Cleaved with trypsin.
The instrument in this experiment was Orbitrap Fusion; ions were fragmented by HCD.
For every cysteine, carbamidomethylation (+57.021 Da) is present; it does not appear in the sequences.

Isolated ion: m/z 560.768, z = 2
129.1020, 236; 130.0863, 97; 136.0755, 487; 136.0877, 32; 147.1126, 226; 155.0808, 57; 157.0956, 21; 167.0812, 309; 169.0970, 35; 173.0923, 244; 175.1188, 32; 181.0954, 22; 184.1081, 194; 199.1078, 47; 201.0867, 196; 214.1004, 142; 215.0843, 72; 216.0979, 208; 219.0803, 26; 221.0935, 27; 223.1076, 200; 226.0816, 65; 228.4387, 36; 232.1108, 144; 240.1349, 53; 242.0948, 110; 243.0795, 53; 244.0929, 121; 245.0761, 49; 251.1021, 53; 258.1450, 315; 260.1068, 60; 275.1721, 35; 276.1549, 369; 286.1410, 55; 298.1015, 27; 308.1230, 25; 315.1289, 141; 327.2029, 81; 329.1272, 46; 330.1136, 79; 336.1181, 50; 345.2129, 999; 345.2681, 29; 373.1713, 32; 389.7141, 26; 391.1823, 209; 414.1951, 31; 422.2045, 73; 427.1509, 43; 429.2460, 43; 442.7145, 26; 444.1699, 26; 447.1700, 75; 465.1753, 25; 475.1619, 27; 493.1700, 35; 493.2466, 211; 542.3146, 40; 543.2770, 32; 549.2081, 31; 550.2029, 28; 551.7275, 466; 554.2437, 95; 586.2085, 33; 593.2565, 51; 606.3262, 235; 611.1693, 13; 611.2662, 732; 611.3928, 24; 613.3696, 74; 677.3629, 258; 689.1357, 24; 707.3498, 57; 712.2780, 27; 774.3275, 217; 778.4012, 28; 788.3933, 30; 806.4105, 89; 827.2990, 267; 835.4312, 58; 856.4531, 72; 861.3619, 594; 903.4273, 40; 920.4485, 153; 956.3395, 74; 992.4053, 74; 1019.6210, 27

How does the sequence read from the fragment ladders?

For precursor m/z 560.768 and charge 2+: neutral mass 1119.521 Da.

y series read C-terminus first; origin at water plus a proton (19.018):
y1 147.1126: +128.0948 = K
y2 275.1721: +128.0595 = Q
y3 422.2045: +147.0324 = M(+15.99)
y4 493.2466: +71.0421 = A
y5 606.3262: +113.0796 = L/I
y6 677.3629: +71.0367 = A
y7 806.4105: +129.0476 = E
y8 920.4485: +114.0380 = N
Interval from the last y ion to the full peptide (MH+): 200.08 = a gap, perhaps A + E

The b ladder begins at 1.007 (a proton) and is read from the N-terminus:
b2 201.0867: +200.0794 = a gap, perhaps A + E
b3 315.1289: +114.0422 = N
b4 444.1699: +129.0410 = E

So far the sequence reads [200.0794 Da]NEALAM[Oxidation]QK, with masses in place of the unread parts. Read L as L or I.

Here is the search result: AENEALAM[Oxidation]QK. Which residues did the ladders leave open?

AE accounts for the 200.0794 gap (calc. 200.080).
Its calculated mass is 1119.523 Da, and the precursor gives 1119.521.

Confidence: very high, 99%
Interpreted peaks: 129.1020: y1-H2O | 130.0863: y1-NH3 | 147.1126: y1 | 173.0923: a2 | 201.0867: b2 | 258.1450: y2-NH3 | 275.1721: y2 | 298.1015: b3-NH3 | 315.1289: b3 | 422.2045: y3 | 429.2460: y4-CH4SO | 444.1699: b4 | 493.2466: y4 | 606.3262: y5 | 611.2662: b6-NH3 | 613.3696: y6-CH4SO | 677.3629: y6 | 788.3933: y7-H2O | 806.4105: y7 | 856.4531: y8-CH4SO | 903.4273: y8-NH3 | 920.4485: y8